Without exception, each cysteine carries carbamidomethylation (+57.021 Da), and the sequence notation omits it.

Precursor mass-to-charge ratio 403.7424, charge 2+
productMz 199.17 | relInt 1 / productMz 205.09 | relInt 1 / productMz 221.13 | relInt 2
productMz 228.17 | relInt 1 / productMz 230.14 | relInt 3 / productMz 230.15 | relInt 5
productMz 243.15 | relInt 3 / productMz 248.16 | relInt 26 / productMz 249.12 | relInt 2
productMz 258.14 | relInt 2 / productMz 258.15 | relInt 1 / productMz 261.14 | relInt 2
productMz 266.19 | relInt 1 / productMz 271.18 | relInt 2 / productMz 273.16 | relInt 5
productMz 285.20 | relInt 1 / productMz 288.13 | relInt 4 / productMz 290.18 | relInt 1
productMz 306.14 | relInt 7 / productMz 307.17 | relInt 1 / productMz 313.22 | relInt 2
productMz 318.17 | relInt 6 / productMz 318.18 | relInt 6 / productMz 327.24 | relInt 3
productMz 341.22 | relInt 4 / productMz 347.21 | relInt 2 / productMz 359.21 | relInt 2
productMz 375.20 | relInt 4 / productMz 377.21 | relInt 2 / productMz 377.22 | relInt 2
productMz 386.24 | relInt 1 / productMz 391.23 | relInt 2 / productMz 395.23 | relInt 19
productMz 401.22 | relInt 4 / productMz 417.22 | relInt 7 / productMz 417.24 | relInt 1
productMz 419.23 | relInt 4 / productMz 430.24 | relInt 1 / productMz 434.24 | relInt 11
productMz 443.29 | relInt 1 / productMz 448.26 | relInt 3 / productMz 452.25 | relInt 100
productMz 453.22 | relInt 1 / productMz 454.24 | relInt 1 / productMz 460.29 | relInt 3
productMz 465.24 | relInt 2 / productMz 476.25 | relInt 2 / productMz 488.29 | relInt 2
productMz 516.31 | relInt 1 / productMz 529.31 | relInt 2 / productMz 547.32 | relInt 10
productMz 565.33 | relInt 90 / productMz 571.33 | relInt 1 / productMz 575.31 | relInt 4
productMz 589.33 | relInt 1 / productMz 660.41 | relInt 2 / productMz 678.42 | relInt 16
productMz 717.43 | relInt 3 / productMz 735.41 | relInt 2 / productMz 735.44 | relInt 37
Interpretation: AGLIGFTK - near certain
Theoretical neutral mass: 805.4698 Da | Precursor mass error: +0.6 ppm | Share of listed intensity explained: 79% | Cleavages seen: 6 of 7 | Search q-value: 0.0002 | Protein match: Acetoacetyl-CoA reductase (CCNA_00545, A0A0H3C629) | Position in protein: 152-159 | Organism: Caulobacter vibrioides | Observed mass: 805.470 Da | Residues whose order the peaks leave open: T7-K8
Fragment annotation: {"221.13": "internal-FT-CO", "230.15": "y2-H2O+", "248.16": "y2+", "249.12": "internal-FT", "306.14": "internal-GFT", "318.18": "internal-IGF", "341.22": "internal-GLIG", "377.22": "y3-H2O+", "395.23": "y3+", "419.23": "internal-IGFT", "434.24": "y4-H2O+", "452.25": "y4+", "547.32": "y5-H2O+", "565.33": "y5+", "660.41": "y6-H2O+", "678.42": "y6+", "717.43": "y7-H2O+", "735.44": "y7+"}

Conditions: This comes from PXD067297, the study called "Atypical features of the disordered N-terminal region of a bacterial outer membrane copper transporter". The sample was sourced from Caulobacter vibrioides NA1000. Conditions of this sample: strain: NA1000; medium: PYE. The protease used was trypsin. Mass spectrometer used: timsTOF Pro.